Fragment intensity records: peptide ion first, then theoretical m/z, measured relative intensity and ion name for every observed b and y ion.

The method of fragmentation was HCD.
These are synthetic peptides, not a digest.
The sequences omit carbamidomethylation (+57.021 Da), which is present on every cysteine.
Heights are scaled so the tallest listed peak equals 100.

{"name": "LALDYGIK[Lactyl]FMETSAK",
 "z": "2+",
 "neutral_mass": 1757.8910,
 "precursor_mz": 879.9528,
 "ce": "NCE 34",
 "data": {"147.113": [58, "y1"], "185.128": [100, "b2"], "218.150": [23, "y2"], "305.182": [17, "y3"], "406.230": [16, "y4"], "535.272": [15, "y5"], "633.324": [19, "b6"], "666.313": [32, "y6"], "1013.497": [33, "y8"], "1183.603": [36, "y10"], "1346.666": [18, "y11"]}}

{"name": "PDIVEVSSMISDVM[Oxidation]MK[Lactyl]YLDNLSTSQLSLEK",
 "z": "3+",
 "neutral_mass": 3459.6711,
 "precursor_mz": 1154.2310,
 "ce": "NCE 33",
 "data": {"147.113": [23, "y1"], "213.087": [8, "b2"], "326.171": [61, "b3"], "958.455": [16, "b9"], "1071.539": [34, "b10"], "1372.639": [100, "b24^2"], "1372.667": [100, "b13"]}}

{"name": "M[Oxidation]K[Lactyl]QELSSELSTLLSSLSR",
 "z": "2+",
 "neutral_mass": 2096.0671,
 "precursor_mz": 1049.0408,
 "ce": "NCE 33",
 "data": {"175.119": [100, "y1"], "262.151": [20, "y2"], "348.159": [79, "b2"], "462.267": [15, "y4"], "476.217": [35, "b3"], "549.299": [38, "y5"], "605.260": [24, "b4"], "611.287": [9, "b10^2"], "662.383": [28, "y6"], "718.344": [14, "b5"], "775.467": [16, "y7"], "876.515": [12, "y8"], "963.547": [31, "y9"], "1076.631": [32, "y10"], "1205.674": [15, "y11"], "1292.706": [29, "y12"], "1379.738": [78, "y13"], "1492.822": [18, "y14"], "1621.864": [12, "y15"], "1749.923": [11, "y16"]}}

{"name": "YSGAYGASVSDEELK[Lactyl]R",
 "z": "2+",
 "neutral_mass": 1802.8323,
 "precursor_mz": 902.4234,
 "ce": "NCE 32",
 "data": {"175.119": [22, "y1"], "251.103": [13, "b2"], "308.124": [36, "b3"], "375.235": [9, "y2"], "379.161": [47, "b4"], "488.319": [13, "y3"], "542.225": [6, "b5"], "567.786": [2, "y9^2"], "599.246": [2, "b6"], "603.304": [1, "y10^2"], "617.362": [10, "y4"], "631.815": [1, "y11^2"], "670.283": [7, "b7"], "713.346": [3, "y12^2"], "746.404": [21, "y5"], "757.315": [1, "b8"], "777.376": [1, "y14^2"], "815.368": [1, "b15^2"], "856.384": [1, "b9"], "861.431": [22, "y6"], "948.463": [77, "y7"], "1047.532": [45, "y8"], "1134.564": [79, "y9"], "1205.601": [26, "y10"], "1262.622": [100, "y11"], "1425.686": [48, "y12"], "1496.723": [2, "y13"], "1553.744": [5, "y14"], "1640.776": [3, "y15"]}}

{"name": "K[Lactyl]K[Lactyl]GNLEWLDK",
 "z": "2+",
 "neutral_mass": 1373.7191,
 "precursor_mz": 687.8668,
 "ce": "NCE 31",
 "data": {"147.113": [42, "y1"], "262.140": [58, "y2"], "375.224": [34, "y3"], "401.239": [81, "b2"], "458.261": [9, "b3"], "459.240": [3, "y7^2"], "561.303": [29, "y4"], "572.304": [11, "b4"], "587.809": [9, "y9^2"], "690.346": [21, "y5"], "803.430": [11, "y6"], "814.430": [11, "b6"], "917.473": [11, "y7"], "974.494": [100, "y8"], "1000.510": [6, "b7"], "1113.594": [2, "b8"], "1174.610": [34, "y9"], "1228.621": [1, "b9"]}}

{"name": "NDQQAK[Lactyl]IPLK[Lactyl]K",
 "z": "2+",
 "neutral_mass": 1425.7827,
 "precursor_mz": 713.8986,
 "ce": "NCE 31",
 "data": {"147.113": [28, "y1"], "230.077": [13, "b2"], "347.229": [26, "y2"], "358.136": [20, "b3"], "460.313": [3, "y3"], "486.194": [12, "b4"], "557.231": [10, "b5"], "557.366": [100, "y4"], "599.364": [3, "y9^2"], "670.450": [29, "y5"], "757.348": [12, "b6"], "870.432": [1, "b7"], "870.566": [8, "y6"], "941.603": [22, "y7"], "1069.662": [6, "y8"], "1197.720": [1, "y9"]}}

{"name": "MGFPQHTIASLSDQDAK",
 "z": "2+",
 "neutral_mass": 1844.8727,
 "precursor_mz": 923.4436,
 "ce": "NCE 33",
 "data": {"147.113": [67, "y1"], "189.069": [21, "b2"], "218.150": [79, "y2"], "333.177": [49, "y3"], "336.138": [31, "b3"], "461.235": [41, "y4"], "576.262": [26, "y5"], "643.323": [22, "y12^2"], "663.294": [47, "y6"], "698.308": [23, "b6"], "755.878": [56, "y14^2"], "776.378": [25, "y7"], "799.356": [27, "b7"], "863.411": [53, "y8"], "912.440": [25, "b8"], "934.448": [94, "y9"], "983.477": [25, "b9"], "1047.532": [60, "y10"], "1148.579": [100, "y11"], "1285.638": [55, "y12"], "1385.652": [13, "b13"], "1510.750": [24, "y14"], "1628.737": [16, "b15"]}}

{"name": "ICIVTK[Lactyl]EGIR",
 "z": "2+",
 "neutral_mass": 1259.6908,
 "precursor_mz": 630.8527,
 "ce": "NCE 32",
 "data": {"175.119": [11, "y1"], "274.122": [1, "b2"], "288.203": [4, "y2"], "337.695": [1, "y5^2"], "345.224": [14, "y3"], "437.753": [1, "y7^2"], "474.267": [15, "y4"], "494.295": [1, "y8^2"], "674.383": [20, "y5"], "775.431": [71, "y6"], "787.438": [1, "b6"], "874.499": [100, "y7"], "973.502": [1, "b8"], "987.583": [98, "y8"], "1086.586": [1, "b9"]}}

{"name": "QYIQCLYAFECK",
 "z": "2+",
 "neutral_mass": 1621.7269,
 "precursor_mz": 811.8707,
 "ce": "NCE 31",
 "data": {"147.113": [66, "y1"], "292.129": [71, "b2"], "307.143": [100, "y2"], "405.213": [56, "b3"], "436.186": [21, "y3"], "533.272": [59, "b4"], "583.254": [59, "y4"], "654.292": [41, "y5"], "817.355": [23, "y6"], "930.439": [27, "y7"], "1090.470": [61, "y8"], "1218.528": [22, "y9"], "1331.612": [15, "y10"]}}

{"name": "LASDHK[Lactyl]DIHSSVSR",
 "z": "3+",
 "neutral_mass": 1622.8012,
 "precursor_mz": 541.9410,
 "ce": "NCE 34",
 "data": {"175.119": [24, "y1"], "185.128": [27, "b2"], "262.151": [5, "y2"], "336.675": [48, "y6^2"], "361.219": [6, "y3"], "393.217": [36, "y7^2"], "448.251": [22, "y4"], "524.246": [4, "b5"], "535.283": [100, "y5"], "545.270": [6, "b9^2"], "550.788": [23, "y9^2"], "619.318": [48, "y10^2"], "672.342": [42, "y6"], "676.831": [15, "y11^2"], "720.347": [51, "y12^2"], "724.362": [3, "b6"], "755.866": [39, "y13^2"], "785.426": [14, "y7"], "839.389": [42, "b7"], "900.453": [40, "y8"], "952.473": [15, "b8"], "1100.569": [28, "y9"]}}